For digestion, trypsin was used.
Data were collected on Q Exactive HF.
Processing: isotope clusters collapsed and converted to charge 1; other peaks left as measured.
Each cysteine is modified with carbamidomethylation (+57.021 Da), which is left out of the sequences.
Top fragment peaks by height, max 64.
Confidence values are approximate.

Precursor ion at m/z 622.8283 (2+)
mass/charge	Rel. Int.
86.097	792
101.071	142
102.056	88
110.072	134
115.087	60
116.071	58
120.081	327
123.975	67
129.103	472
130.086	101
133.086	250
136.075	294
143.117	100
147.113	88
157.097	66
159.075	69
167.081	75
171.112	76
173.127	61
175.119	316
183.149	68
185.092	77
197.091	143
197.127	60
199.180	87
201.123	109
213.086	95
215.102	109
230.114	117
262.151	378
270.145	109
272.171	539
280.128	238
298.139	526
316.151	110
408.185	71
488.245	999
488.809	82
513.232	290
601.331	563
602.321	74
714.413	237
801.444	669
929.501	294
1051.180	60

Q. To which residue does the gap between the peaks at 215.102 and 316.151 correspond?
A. The distance between the peaks is 101.049, which fits the residue mass of threonine (T), 101.048.

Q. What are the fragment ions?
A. L/I immonium (86.097), Q immonium (101.071), E immonium (102.056), SI-CO internal (173.127), y1 (175.119), b2-H2O (197.091), SI internal (201.123), b2 (215.102), TQ internal (230.114), y2 (262.151), b3-H2O (298.139), b3 (316.151), y4 (488.245), b5-H2O (513.232), y5 (601.331), y6 (714.413), y7 (801.444), y8 (929.501)

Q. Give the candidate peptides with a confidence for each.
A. (+42.01)-ATTQSILPESR, probability 0.99

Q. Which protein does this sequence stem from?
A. asparaginase (VDGE_08346, A0A366P558), residues 2 to 12; number of other genes with the same peptide: 1.